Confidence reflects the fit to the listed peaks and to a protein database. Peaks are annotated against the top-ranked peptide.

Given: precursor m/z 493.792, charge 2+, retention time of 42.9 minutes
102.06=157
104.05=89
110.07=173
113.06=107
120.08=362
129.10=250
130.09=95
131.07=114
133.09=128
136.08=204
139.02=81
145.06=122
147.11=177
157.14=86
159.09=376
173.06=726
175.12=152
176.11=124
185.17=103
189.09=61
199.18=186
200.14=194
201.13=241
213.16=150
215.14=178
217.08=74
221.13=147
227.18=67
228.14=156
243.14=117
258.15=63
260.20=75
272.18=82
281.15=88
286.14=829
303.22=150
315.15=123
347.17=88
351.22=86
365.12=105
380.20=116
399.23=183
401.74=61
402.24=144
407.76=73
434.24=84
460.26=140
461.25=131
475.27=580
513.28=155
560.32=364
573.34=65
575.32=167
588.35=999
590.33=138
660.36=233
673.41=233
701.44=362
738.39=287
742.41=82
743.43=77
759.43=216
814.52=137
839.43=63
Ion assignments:
102.06	imm E
129.10	y1-H2O
130.09	y1-NH3
145.06	a1
147.11	y1
173.06	b1
258.15	a2
286.14	b2
303.22	y2
351.22	y6^2+
399.23	b3
407.76	y7^2+
475.27	y4
588.35	y5
701.44	y6
814.52	y7
Peptide matches:
1. [+43.0058]-ELIIGDRK, probability 90%
Elemental formula: C42H75N13O14
Share of listed intensity explained: 42%
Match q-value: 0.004
Order not fixed by the main ion series: G5-D6

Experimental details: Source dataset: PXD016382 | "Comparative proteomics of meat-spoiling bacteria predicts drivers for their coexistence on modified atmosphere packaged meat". Recorded for this sample: material: bacterial cells; medium: meat simulation medium; time: exponential growth phase. Proteins were subjected to digestion with trypsin. Acquired on Q Exactive HF-X with HCD.